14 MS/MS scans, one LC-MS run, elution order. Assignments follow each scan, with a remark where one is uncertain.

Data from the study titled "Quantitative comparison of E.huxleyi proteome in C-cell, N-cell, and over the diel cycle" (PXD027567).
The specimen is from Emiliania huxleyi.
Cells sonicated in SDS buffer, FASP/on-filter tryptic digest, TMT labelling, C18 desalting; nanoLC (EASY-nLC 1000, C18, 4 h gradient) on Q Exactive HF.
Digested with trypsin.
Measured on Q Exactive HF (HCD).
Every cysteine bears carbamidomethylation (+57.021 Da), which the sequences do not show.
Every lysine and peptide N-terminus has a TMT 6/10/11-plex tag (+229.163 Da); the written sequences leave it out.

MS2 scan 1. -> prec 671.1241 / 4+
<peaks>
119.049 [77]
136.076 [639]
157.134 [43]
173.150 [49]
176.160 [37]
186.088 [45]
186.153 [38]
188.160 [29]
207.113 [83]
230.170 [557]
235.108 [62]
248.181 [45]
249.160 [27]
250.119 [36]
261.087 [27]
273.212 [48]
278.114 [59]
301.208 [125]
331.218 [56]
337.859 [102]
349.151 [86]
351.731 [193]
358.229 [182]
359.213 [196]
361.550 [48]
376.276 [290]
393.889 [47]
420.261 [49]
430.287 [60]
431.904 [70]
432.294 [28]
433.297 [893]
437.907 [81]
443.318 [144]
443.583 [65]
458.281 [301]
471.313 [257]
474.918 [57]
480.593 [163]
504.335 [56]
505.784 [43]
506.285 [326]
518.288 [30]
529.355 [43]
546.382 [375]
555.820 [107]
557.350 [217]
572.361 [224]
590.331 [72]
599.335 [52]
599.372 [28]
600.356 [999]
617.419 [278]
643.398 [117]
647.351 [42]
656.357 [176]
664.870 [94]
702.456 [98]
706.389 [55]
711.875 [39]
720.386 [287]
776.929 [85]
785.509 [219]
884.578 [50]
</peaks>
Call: KDHGDVSNQLYANYAIGK selected as M+1 (0.99)
Share of listed intensity explained: 56%
Ions assigned: 136.076: imm Y, 186.088: internal-AN, 207.113: internal-YA-CO, 230.170: cleaved tag, 235.108: internal-YA, 250.119: internal-NY-CO, 278.114: internal-NY, 337.859: b_5³⁺, 349.151: internal-YAN, 351.731: b_2²⁺, 376.276: y_1, 420.261: b_3²⁺, 433.297: y_2, 437.907: b_8³⁺, 480.593: b_9³⁺, 506.285: b_5²⁺, 518.288: b_10³⁺, 529.355: y_3-NH3, 546.382: y_3, 555.820: b_6²⁺, 590.331: b_7-H2O²⁺, 599.335: b_7²⁺, 617.419: y_4, 647.351: b_8-H2O²⁺, 656.357: b_8²⁺, 702.456: b_2, 711.875: b_9-NH3²⁺, 720.386: b_9²⁺, 776.929: b_10²⁺

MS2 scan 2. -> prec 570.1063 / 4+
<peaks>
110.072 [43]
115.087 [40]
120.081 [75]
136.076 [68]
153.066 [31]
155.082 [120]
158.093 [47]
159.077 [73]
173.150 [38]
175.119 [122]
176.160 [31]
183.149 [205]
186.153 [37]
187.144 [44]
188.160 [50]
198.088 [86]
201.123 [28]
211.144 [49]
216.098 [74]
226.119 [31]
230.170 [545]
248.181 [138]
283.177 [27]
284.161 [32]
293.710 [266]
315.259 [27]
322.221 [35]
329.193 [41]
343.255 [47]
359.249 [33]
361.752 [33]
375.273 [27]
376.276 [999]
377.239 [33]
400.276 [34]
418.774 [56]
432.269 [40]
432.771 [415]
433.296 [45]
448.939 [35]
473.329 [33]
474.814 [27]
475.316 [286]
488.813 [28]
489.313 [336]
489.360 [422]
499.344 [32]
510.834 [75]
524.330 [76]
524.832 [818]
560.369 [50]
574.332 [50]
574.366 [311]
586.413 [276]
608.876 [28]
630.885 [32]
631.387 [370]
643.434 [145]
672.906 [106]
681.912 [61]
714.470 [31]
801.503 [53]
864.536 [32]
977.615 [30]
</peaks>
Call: KYNIAVNTISAGPLK selected as M+1 (0.99)
Share of listed intensity explained: 76%
Ions assigned: 136.076: imm Y, 155.082: internal-GP, 159.077: internal-SA, 183.149: internal-PL-CO, 198.088: internal-NT-H2O, 201.123: internal-IS, 211.144: internal-PL, 216.098: internal-NT, 226.119: internal-AGP, 230.170: cleaved tag, 293.710: y_3²⁺, 322.221: y_4²⁺, 359.249: y_1-NH3, 376.276: y_1, 432.771: b_3²⁺, 489.313: b_4²⁺, 489.360: y_2, 524.832: b_5²⁺, 574.366: b_6²⁺, 586.413: y_3, 631.387: b_7²⁺, 643.434: y_4, 672.906: b_8-H2O²⁺, 681.912: b_8²⁺, 714.470: y_5, 801.503: y_6, 864.536: b_3, 977.615: b_4

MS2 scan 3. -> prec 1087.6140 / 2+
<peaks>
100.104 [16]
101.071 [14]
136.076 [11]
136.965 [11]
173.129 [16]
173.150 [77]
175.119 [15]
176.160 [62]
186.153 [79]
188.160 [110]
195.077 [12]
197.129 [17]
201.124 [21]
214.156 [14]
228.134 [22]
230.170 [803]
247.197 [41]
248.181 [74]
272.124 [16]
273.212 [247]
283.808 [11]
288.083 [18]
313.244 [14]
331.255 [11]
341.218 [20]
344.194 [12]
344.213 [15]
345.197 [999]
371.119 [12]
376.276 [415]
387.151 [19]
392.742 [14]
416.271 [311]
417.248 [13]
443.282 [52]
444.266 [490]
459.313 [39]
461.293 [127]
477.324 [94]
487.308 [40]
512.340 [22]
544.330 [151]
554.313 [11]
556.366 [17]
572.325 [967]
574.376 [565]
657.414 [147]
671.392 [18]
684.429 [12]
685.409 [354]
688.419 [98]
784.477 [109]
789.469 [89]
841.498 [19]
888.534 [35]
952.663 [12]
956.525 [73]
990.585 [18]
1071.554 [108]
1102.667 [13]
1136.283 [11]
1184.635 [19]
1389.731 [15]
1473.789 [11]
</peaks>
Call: DVQIVGDDLTVTNPTK selected as M+1 (0.99)
Share of listed intensity explained: 84%
Ions assigned: 101.071: imm Q, 173.129: internal-TV-CO, 201.124: internal-TV, 228.134: internal-VQ, 230.170: cleaved tag, 272.124: internal-VGD, 288.083: internal-GDD, 341.218: internal-VQI, 345.197: b_1, 376.276: y_1, 387.151: internal-VGDD, 416.271: a_2, 444.266: b_2, 459.313: y_2-H2O, 477.324: y_2, 544.330: a_3, 554.313: b_3-H2O, 556.366: y_3-H2O, 572.325: b_3, 574.376: y_3, 657.414: a_4, 671.392: y_4-NH3, 685.409: b_4, 688.419: y_4, 784.477: b_5, 789.469: y_5, 841.498: b_6, 888.534: y_6, 956.525: b_7, 1071.554: b_8, 1102.667: y_8, 1184.635: b_9, 1389.731: y_11

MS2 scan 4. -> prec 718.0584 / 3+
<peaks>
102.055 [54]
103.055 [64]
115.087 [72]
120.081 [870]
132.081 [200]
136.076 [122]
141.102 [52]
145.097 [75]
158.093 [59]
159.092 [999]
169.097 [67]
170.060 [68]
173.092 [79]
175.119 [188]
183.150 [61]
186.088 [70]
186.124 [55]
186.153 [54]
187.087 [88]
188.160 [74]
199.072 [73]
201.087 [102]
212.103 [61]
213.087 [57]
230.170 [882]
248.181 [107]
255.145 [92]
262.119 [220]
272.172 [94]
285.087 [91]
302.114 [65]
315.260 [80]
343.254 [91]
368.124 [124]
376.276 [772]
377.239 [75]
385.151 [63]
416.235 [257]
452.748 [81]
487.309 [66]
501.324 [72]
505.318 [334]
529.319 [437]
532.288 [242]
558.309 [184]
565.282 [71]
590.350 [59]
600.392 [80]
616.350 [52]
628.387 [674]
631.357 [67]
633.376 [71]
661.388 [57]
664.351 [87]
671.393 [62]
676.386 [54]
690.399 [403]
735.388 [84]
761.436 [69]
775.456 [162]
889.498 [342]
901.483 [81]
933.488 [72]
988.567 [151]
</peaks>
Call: GELVFNVWDTAGQEK selected as M+1 (0.99)
Share of listed intensity explained: 68%
Ions assigned: 102.055: imm E, 120.081: imm F, 145.097: internal-TA-CO, 158.093: internal-GQ-CO, 159.092: imm W, 173.092: internal-TA, 186.088: internal-GQ, 230.170: cleaved tag, 262.119: internal-FN, 302.114: internal-WD, 376.276: y_1, 416.235: b_2, 487.309: y_2-H2O, 501.324: a_3, 505.318: y_2, 529.319: b_3, 600.392: a_4, 616.350: y_3-NH3, 628.387: b_4, 633.376: y_3, 690.399: y_4, 761.436: y_5, 775.456: b_5, 889.498: b_6, 988.567: b_7

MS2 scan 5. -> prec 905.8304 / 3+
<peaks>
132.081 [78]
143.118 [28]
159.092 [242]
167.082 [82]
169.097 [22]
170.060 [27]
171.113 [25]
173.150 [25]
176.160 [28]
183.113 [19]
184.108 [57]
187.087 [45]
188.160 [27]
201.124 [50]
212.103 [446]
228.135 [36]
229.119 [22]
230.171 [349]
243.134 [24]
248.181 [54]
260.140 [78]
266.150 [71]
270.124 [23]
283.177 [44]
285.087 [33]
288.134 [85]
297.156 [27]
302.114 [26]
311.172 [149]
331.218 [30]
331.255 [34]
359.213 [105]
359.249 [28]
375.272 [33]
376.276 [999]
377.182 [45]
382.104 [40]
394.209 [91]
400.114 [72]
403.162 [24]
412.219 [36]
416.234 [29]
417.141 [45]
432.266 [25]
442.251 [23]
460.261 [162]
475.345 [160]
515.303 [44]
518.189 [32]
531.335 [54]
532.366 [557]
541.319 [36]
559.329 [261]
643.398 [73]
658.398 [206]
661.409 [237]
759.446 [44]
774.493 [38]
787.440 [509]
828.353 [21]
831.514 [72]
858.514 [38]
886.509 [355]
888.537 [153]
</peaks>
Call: ETVVEVPNVTWDDIGGLEGVK selected as M+1 (0.99)
Share of listed intensity explained: 86%
Ions assigned: 143.118: internal-IG-CO, 159.092: imm W, 171.113: internal-IG, 183.113: internal-TV-H2O, 184.108: internal-PN-CO, 201.124: internal-TV, 212.103: internal-PN, 228.135: internal-IGG, 229.119: internal-VE, 230.171: cleaved tag, 243.134: internal-LE, 260.140: internal-TW-CO, 270.124: internal-TW-H2O, 288.134: internal-TW, 302.114: internal-WD, 311.172: internal-VPN, 331.218: a_1, 359.213: b_1, 359.249: y_1-NH3, 376.276: y_1, 403.162: internal-TWD, 412.219: internal-PNVT, 417.141: internal-WDD, 432.266: a_2, 442.251: b_2-H2O, 460.261: b_2, 475.345: y_2, 518.189: internal-TWDD, 531.335: a_3, 532.366: y_3, 541.319: b_3-H2O, 559.329: b_3, 643.398: y_4-H2O, 658.398: b_4, 661.409: y_4, 759.446: a_5, 774.493: y_5, 787.440: b_5, 831.514: y_6, 858.514: a_6, 886.509: b_6, 888.537: y_7

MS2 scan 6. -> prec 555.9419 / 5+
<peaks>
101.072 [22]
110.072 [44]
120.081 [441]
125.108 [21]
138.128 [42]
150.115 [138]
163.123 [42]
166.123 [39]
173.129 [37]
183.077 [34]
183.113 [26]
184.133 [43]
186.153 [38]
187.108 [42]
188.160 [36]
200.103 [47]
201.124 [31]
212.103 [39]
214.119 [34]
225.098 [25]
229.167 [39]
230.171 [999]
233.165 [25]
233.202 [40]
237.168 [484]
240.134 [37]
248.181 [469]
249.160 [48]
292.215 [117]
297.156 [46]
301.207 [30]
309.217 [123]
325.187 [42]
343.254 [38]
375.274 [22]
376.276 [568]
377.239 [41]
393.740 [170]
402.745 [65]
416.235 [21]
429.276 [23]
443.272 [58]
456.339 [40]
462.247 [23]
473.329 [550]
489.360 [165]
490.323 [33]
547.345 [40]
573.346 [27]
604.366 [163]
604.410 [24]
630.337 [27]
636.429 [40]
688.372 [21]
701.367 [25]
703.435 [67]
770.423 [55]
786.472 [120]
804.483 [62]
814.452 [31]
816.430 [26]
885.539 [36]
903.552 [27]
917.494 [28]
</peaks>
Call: FLGGVTVAQGGVLPNIHSVLLPK selected as M+1 (0.90)
Share of listed intensity explained: 64%
Ions assigned: 101.072: imm Q, 110.072: imm H, 120.081: imm F, 173.129: internal-VT-CO, 183.113: internal-VT-H2O, 187.108: internal-SV, 200.103: internal-AQ, 201.124: internal-VT, 212.103: internal-PN, 214.119: internal-GGV, 225.098: internal-HS, 230.171: cleaved tag, 237.168: y_2²⁺, 325.187: internal-LPN, 376.276: y_1, 377.239: b_1, 462.247: internal-PNIH, 473.329: y_2, 490.323: b_2, 547.345: b_3, 604.366: b_4, 703.435: b_5, 786.472: b_6-H2O, 804.483: b_6, 885.539: b_7-H2O, 903.552: b_7

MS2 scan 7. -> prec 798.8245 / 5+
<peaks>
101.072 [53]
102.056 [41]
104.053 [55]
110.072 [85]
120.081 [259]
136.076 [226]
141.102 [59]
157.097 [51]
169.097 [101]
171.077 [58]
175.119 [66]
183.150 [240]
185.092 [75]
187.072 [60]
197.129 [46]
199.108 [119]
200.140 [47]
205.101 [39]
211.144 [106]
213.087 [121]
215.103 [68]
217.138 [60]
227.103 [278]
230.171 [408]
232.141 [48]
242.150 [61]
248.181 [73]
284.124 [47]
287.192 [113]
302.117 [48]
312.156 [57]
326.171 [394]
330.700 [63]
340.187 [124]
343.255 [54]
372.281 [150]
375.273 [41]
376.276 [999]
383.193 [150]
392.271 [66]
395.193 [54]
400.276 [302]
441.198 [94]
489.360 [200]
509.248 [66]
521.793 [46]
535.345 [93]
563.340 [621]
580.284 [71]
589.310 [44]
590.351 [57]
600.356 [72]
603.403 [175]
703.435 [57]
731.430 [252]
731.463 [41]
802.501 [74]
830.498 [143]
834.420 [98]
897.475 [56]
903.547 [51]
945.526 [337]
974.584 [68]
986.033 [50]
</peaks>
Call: GIYPAVDPLDSTSTMLQPEIVGAEHYATAQNIK selected as M+2 (0.90)
Share of listed intensity explained: 80%
Ions assigned: 101.072: imm Q, 102.056: imm E, 104.053: imm M, 110.072: imm H, 136.076: imm Y, 141.102: internal-PA-CO, 157.097: internal-VG, 169.097: internal-PA, 183.150: internal-PL-CO, 185.092: internal-DP-CO, 199.108: internal-PE-CO, 211.144: internal-PL, 213.087: internal-DP, 215.103: internal-VD, 227.103: internal-PE, 230.171: cleaved tag, 242.150: internal-LQ, 287.192: b_1, 312.156: internal-VDP, 326.171: internal-DPL, 340.187: internal-PEI, 372.281: a_2, 376.276: y_1, 383.193: internal-PAVD, 400.276: b_2, 441.198: internal-DPLD, 489.360: y_2, 535.345: a_3, 563.340: b_3, 603.403: y_3, 703.435: a_5, 731.430: b_5, 731.463: y_4, 802.501: y_5, 830.498: b_6, 903.547: y_6, 945.526: b_7, 974.584: y_7

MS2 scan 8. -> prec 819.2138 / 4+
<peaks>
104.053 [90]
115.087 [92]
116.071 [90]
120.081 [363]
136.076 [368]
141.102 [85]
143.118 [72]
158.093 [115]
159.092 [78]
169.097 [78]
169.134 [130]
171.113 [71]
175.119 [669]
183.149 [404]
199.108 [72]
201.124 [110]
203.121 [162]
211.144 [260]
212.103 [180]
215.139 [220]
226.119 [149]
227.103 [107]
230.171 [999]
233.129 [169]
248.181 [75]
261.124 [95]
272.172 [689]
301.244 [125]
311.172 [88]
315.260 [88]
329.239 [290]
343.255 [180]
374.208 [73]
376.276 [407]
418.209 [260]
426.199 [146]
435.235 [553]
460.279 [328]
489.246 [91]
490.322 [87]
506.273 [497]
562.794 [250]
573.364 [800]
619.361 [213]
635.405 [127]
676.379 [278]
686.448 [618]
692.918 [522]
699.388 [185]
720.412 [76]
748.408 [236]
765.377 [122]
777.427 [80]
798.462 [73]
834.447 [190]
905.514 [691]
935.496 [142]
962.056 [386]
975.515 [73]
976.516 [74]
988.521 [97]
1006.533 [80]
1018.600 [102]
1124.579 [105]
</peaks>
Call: VMLIPEKDPNVDLIMVATGTGIAPYR selected as M+2 (0.99)
Share of listed intensity explained: 73%
Ions assigned: 104.053: imm M, 136.076: imm Y, 141.102: internal-AP-CO, 143.118: internal-VA-CO, 158.093: y_1-NH3, 169.097: internal-AP, 171.113: internal-VA, 175.119: y_1, 183.149: internal-IP-CO, 199.108: internal-PE-CO, 211.144: internal-IP, 212.103: internal-PN, 227.103: internal-PE, 230.171: cleaved tag, 233.129: internal-PY-CO, 261.124: internal-PY, 301.244: a_1, 311.172: internal-PNV, 329.239: b_1, 418.209: y_3-NH3, 426.199: internal-DPNV, 435.235: y_3, 460.279: b_2, 489.246: y_4-NH3, 506.273: y_4, 573.364: b_3, 619.361: y_5, 635.405: b_7²⁺, 676.379: y_6, 686.448: b_4, 692.918: b_8²⁺, 699.388: internal-PEKD, 777.427: y_7, 798.462: b_10²⁺, 834.447: y_8, 905.514: b_12²⁺, 935.496: y_9, 962.056: b_13²⁺, 988.521: y_10-H2O, 1006.533: y_10, 1018.600: b_14²⁺

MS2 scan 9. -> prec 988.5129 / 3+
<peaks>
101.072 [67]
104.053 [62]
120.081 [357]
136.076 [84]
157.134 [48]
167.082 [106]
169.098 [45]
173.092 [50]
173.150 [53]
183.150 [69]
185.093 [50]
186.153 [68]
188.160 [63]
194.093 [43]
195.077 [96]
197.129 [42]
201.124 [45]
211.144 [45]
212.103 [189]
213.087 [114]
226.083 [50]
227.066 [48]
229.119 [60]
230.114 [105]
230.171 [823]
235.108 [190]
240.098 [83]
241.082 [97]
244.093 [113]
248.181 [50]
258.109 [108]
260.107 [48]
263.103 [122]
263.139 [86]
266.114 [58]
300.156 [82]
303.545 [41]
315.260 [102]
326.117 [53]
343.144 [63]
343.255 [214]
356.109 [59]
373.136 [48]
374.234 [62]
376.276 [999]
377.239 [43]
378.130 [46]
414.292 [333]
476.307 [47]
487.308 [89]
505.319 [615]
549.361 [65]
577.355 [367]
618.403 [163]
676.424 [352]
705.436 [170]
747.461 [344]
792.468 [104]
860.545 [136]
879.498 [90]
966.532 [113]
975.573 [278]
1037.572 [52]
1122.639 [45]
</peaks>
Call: LAYVALDFDQEMQTAASSSSLEK selected as M+1 (0.99)
Share of listed intensity explained: 83%
Ions assigned: 101.072: imm Q, 104.053: imm M, 120.081: imm F, 136.076: imm Y, 173.092: internal-TA, 201.124: internal-SL, 212.103: internal-QT-H2O, 229.119: internal-LD, 230.114: internal-QT, 230.171: cleaved tag, 235.108: internal-AY, 240.098: internal-QE-H2O, 244.093: internal-DQ, 258.109: internal-QE, 260.107: internal-MQ, 263.103: internal-DF, 263.139: internal-YV, 300.156: internal-ALD, 315.260: a_1, 343.255: b_1, 373.136: internal-DQE, 376.276: y_1, 378.130: internal-DFD, 414.292: b_2, 487.308: y_2-H2O, 505.319: y_2, 549.361: a_3, 577.355: b_3, 618.403: y_3, 676.424: b_4, 705.436: y_4, 747.461: b_5, 792.468: y_5, 860.545: b_6, 879.498: y_6, 966.532: y_7, 975.573: b_7, 1037.572: y_8, 1122.639: b_8

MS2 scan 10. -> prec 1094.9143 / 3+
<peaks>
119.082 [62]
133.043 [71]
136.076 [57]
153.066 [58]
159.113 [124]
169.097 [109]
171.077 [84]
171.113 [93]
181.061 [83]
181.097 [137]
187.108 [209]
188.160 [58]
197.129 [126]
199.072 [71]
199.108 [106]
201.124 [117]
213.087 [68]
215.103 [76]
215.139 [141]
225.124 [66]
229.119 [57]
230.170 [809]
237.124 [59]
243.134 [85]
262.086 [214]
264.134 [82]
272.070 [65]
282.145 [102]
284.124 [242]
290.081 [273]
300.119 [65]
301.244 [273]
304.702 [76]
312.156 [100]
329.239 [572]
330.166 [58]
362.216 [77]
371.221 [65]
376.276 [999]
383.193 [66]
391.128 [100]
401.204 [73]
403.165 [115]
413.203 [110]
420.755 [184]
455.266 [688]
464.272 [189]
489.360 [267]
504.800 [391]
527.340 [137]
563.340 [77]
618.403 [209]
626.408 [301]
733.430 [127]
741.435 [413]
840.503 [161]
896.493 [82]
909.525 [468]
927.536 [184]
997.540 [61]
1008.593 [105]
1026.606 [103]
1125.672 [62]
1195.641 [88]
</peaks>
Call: VPTVDVSVVDLTCELETPTTYDEIK selected as M+1 (0.99)
Share of listed intensity explained: 74%
Ions assigned: 133.043: imm C(cam), 136.076: imm Y, 159.113: internal-VS-CO, 169.097: internal-VS-H2O, 171.113: internal-PT-CO, 181.097: internal-PT-H2O, 187.108: internal-VS, 197.129: internal-LT-H2O, 199.108: internal-PT, 201.124: internal-TV, 215.103: internal-VD, 215.139: internal-LT, 225.124: internal-EL-H2O, 229.119: internal-DL, 230.170: cleaved tag, 243.134: internal-EL, 262.086: internal-TC, 272.070: internal-CE-H2O, 290.081: internal-CE, 301.244: a_1, 312.156: internal-DLT-H2O, 329.239: b_1, 330.166: internal-DLT, 376.276: y_1, 391.128: internal-TCE, 401.204: internal-VDVS, 403.165: internal-CEL, 413.203: internal-PTVD, 489.360: y_2, 527.340: b_3, 618.403: y_3, 626.408: b_4, 733.430: y_4, 741.435: b_5, 840.503: b_6, 896.493: y_5, 909.525: b_7-H2O, 927.536: b_7, 997.540: y_6, 1008.593: b_8-H2O, 1026.606: b_8, 1125.672: b_9, 1195.641: y_8

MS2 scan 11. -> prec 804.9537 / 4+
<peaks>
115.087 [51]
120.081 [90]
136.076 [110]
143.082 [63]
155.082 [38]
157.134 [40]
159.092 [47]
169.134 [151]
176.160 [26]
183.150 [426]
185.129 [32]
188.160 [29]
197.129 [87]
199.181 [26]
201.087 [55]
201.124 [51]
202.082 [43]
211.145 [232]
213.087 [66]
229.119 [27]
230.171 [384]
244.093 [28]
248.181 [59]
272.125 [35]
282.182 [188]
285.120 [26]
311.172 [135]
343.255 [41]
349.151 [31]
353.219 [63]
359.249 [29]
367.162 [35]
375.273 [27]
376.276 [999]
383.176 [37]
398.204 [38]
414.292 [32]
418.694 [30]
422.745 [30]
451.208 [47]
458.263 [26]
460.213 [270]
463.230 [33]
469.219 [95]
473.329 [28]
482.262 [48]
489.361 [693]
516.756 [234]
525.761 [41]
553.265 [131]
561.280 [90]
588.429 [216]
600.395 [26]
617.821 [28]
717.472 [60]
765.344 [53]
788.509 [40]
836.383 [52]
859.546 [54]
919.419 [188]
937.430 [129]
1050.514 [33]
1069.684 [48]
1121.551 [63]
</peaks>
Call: YCPDATLAIISNPVNSTVPIAAEVLK selected as M+2 (0.98)
Share of listed intensity explained: 77%
Ions assigned: 115.087: internal-AA-CO, 136.076: imm Y, 143.082: internal-AA, 157.134: internal-LA-CO, 169.134: internal-PV-CO, 183.150: internal-PI-CO, 185.129: internal-LA, 197.129: internal-PV, 201.087: internal-AE, 201.124: internal-IS, 202.082: internal-SN, 211.145: internal-PI, 213.087: internal-PD, 229.119: internal-EV, 230.171: cleaved tag, 272.125: internal-AAE, 282.182: internal-PIA, 311.172: internal-NPV, 353.219: internal-PIAA, 359.249: y_1-NH3, 376.276: y_1, 398.204: internal-SNPV, 482.262: internal-PIAAE, 489.361: y_2, 553.265: b_2, 588.429: y_3, 717.472: y_4, 765.344: b_4, 788.509: y_5, 836.383: b_5, 859.546: y_6, 919.419: b_6-H2O, 937.430: b_6, 1050.514: b_7, 1069.684: y_8, 1121.551: b_8

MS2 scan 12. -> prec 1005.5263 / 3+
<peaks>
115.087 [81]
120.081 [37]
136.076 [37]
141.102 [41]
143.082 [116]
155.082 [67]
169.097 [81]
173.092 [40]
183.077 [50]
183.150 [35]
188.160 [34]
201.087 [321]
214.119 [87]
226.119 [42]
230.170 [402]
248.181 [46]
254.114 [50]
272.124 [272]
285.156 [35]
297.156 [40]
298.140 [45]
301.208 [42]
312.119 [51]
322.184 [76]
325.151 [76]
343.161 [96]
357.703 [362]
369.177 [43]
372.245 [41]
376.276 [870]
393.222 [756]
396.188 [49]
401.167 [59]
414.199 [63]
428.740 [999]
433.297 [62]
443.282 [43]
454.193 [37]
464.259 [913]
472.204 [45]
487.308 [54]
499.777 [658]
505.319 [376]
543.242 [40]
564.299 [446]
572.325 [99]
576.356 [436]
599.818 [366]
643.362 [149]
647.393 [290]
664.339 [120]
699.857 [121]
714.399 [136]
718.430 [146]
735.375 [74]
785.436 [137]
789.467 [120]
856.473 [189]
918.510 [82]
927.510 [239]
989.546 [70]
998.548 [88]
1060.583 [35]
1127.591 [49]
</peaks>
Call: AAAEAAAAAAEAEAAAAAEAAAAEAAAAEK selected as M+1 (0.99)
Share of listed intensity explained: 42%
Ions assigned: 214.119: internal-AAA, 230.170: cleaved tag, 254.114: internal-AAE-H2O, 272.124: internal-AAE, 285.156: internal-AAAA, 301.208: b_1, 343.161: internal-AAEA, 372.245: b_2, 376.276: y_1, 401.167: internal-AEAE, 443.282: b_3, 487.308: y_2-H2O, 505.319: y_2, 572.325: b_4, 576.356: y_3, 643.362: b_5, 647.393: y_4, 714.399: b_6, 718.430: y_5, 785.436: b_7, 789.467: y_6, 856.473: b_8, 918.510: y_7, 927.510: b_9, 989.546: y_8, 998.548: b_10, 1060.583: y_9, 1127.591: b_11

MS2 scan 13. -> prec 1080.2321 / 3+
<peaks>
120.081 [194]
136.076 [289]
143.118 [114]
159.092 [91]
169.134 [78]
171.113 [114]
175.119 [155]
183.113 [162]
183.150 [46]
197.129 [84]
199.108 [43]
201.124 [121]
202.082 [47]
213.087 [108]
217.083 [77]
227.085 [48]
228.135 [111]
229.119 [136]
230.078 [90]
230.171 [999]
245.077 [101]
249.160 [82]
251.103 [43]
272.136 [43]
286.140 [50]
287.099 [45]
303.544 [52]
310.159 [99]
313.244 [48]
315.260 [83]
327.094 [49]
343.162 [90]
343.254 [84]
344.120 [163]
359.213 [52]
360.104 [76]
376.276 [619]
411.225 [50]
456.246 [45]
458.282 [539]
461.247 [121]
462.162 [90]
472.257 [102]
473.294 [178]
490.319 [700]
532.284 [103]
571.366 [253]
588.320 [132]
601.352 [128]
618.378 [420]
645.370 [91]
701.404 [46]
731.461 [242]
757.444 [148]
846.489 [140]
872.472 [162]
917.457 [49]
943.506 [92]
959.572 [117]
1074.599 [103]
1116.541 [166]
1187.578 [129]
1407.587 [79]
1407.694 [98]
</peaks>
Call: EQTLNQILTEMDGFDGNSGVIVLAATNR selected as M+3 (0.65); alternatively EQTLNQILTEMDGFDGNSGVLVLAATNR selected as M+3 (0.25)
Ions assigned (best match): 120.081: imm F, 175.119: y_1, 230.171: cleaved tag, 272.136: y_2-NH3, 359.213: b_1, 461.247: y_4, 532.284: y_5, 588.320: b_3, 645.370: y_6, 701.404: b_4, 943.506: b_6

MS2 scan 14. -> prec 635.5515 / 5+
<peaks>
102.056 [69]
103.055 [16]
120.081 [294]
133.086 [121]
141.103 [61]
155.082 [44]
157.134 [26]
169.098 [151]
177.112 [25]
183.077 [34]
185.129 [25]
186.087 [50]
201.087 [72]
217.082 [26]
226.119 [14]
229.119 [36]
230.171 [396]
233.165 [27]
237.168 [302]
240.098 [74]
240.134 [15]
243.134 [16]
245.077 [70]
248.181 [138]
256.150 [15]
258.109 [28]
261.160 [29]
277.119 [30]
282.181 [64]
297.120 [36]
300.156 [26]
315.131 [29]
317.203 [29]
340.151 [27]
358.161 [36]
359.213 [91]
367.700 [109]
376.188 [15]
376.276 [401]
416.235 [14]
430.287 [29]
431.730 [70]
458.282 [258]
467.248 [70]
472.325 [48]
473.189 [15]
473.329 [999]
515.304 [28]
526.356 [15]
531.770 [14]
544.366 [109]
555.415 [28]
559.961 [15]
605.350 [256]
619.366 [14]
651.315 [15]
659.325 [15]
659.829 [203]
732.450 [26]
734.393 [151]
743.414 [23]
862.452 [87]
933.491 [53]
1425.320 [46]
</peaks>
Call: EVFEQAEANAPAIIFIDELDALAPK selected as M+1 (0.90)
Share of listed intensity explained: 80%
Ions assigned: 102.056: imm E, 120.081: imm F, 141.103: internal-AP-CO, 157.134: internal-AI-CO, 169.098: internal-AP, 183.077: internal-AE-H2O, 185.129: internal-AI, 186.087: internal-AN, 201.087: internal-AE, 217.082: internal-DE-CO, 229.119: internal-ID, 230.171: cleaved tag, 233.165: internal-IF-CO, 237.168: y_2²⁺, 240.098: internal-EQ-H2O, 240.134: internal-APA, 243.134: internal-EL, 245.077: internal-DE, 258.109: internal-EQ, 261.160: internal-IF, 277.119: internal-FE, 282.181: internal-PAI, 297.120: internal-EAN-H2O, 300.156: internal-LDA, 315.131: internal-EAN, 340.151: internal-IDE-H2O, 358.161: internal-IDE, 359.213: b_1, 376.188: internal-VFE, 376.276: y_1, 430.287: a_2, 458.282: b_2, 473.189: internal-DELD, 473.329: y_2, 526.356: y_3-H2O, 544.366: y_3, 605.350: b_3, 734.393: b_4, 862.452: b_5, 933.491: b_6